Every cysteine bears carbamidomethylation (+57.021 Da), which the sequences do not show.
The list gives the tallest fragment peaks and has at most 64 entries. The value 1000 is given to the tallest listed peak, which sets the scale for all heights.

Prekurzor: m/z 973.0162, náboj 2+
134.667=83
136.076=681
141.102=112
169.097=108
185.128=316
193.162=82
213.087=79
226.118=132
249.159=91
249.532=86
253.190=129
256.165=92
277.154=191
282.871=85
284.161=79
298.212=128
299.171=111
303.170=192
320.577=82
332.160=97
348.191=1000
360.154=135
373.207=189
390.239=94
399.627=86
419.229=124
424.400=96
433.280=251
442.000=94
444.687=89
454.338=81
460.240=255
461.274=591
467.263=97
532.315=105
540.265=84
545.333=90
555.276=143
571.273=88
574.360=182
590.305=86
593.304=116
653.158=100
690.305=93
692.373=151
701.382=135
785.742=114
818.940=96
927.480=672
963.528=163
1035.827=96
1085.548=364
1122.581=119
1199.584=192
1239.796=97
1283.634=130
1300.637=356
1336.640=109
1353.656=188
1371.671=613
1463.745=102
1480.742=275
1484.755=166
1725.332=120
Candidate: ALYLIATNGTPELQSPEK
Confidence in the match: very strong
Molecular formula: C87H141N21O29; Theoretical neutral mass: 1944.0204 Da; Precursor error: -1.3 ppm; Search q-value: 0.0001; Protein: non-specific serine/threonine protein kinase (PAK2, A0A671VCP9); Residues: 455-472; Organism: Sparus aurata; Residues the ladder does not order: A1-L2, G9-T10, P11-E12, L13-Q14, P16-K18
Fragment annotation: 136.076: immonium Y; 185.128: b2; 249.159: internal-LY-CO; 277.154: internal-LY; 298.212: internal-LIA; 348.191: b3; 373.207: y3; 390.239: internal-LYL; 433.280: a4; 460.240: y4; 461.274: b4; 555.276: internal-PELQS; 571.273: y5-NH3; 574.360: b5; 701.382: y6; 927.480: y8; 1085.548: y10; 1199.584: y11; 1300.637: y12; 1353.656: y13-H2O; 1371.671: y13; 1484.755: y14
Further peaks fit a co-eluting peptide: IGQPAPDFSATAVVNGQFK (2+, m/z 974.00): 299.171: b3; 467.263: b5; 593.304: y5; 692.373: y6; 963.528: y9; 1480.742: y14

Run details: Species of origin: Sparus aurata. Conditions of this sample: material: skin mucus; treatment: hypoxia. Enzyme used for proteolysis: trypsin. Spectra were acquired on Q Exactive.